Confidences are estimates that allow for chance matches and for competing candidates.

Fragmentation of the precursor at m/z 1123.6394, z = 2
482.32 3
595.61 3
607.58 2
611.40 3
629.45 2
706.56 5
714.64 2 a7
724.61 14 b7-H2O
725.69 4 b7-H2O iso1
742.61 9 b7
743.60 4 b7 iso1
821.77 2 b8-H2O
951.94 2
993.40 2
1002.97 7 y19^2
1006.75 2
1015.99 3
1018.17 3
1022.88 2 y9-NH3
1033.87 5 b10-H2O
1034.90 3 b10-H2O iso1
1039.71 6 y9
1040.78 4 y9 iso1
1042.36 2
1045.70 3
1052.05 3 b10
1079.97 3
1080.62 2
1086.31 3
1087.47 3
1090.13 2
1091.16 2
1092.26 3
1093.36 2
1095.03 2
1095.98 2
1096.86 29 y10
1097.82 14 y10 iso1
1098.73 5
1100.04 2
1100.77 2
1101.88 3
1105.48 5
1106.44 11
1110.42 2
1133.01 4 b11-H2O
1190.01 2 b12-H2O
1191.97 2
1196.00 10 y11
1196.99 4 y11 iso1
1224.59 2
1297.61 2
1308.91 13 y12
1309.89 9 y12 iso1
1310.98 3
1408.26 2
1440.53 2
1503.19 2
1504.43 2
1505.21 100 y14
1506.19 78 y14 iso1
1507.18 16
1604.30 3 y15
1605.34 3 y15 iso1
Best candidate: ELGIETVPVLVGPFTYLSLAK, high, 90%
PTMs: none | Molecular formula: C107H172N22O30 | Monoisotopic mass: 2245.2610 Da | Precursor mass error: +1.5 ppm | Intensity explained: 72% | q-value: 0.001 | Residues whose order the peaks leave open: E1-L2, G3-T6, P8-V9, P13-K21

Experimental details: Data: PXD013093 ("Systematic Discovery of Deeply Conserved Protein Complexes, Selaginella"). This one is from Selaginella moellendorffii. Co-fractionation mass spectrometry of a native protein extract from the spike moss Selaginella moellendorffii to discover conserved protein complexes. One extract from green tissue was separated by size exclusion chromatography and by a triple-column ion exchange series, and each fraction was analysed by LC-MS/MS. Recorded for this sample: run type: fraction series; material: green tissue; extract: native protein extract, size exclusion chromatography; fraction: SEC fraction 23. Proteolysis: trypsin. Acquired on Orbitrap Fusion Lumos. Low-resolution MS/MS; allow 0.5 m/z on fragment masses.